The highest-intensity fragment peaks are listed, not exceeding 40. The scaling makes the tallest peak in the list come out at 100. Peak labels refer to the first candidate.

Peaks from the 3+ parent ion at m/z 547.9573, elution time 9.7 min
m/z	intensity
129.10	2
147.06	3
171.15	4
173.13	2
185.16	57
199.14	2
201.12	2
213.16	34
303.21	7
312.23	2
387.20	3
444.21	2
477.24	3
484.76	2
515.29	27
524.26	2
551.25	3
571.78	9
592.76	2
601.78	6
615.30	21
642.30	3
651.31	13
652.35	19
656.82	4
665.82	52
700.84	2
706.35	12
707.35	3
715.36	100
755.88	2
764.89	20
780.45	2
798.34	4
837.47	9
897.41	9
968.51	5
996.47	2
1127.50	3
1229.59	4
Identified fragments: y1-H2O = 129.10, VV-CO internal = 171.15, VT-CO internal = 173.13, a2 = 185.16, VV internal = 199.14, VT internal = 201.12, b2 = 213.16, y2 = 303.21, b3 = 312.23, y11^3 = 444.21, y12^3 = 477.24, y8^2 = 484.76, y4 = 515.29, y9^2 = 571.78, y10^2 = 615.30, y5 = 652.35, y11-H2O^2 = 656.82, y11^2 = 665.82, y12-H2O^2 = 706.35, y12^2 = 715.36, y13-H2O^2 = 755.88, y13^2 = 764.89, y6 = 780.45, y7 = 837.47, y8 = 968.51, y10 = 1229.59
Potential peptides:
* IVVTSC[Propionamide]MGKHPDRK [fairly high, 90%]
PTMs: propionamide on C6
Cleavages seen: 11 of 13
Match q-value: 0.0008
From protein: Large ribosomal subunit protein uL5 (rplE, B2UQM3)
Protein positions: 36-49
Taxon: Akkermansia muciniphila
Observed mass: 1640.850 Da
Order not shown by the fragments: P11-D12, R13-K14

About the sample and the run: Biological source: Akkermansia muciniphila ATCC BAA-835. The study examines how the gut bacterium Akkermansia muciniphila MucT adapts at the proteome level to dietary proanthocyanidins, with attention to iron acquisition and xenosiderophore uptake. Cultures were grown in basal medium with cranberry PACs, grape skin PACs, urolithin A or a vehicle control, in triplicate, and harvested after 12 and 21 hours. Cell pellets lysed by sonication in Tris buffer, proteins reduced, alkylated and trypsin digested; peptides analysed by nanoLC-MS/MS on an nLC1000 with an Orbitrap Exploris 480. Sample conditions: strain: MucT (ATCC BAA-835); material: cells; medium: basal medium; treatment: vehicle control; time: 21 h. Digested with trypsin. How were the spectra acquired? On Orbitrap Exploris 480, using HCD.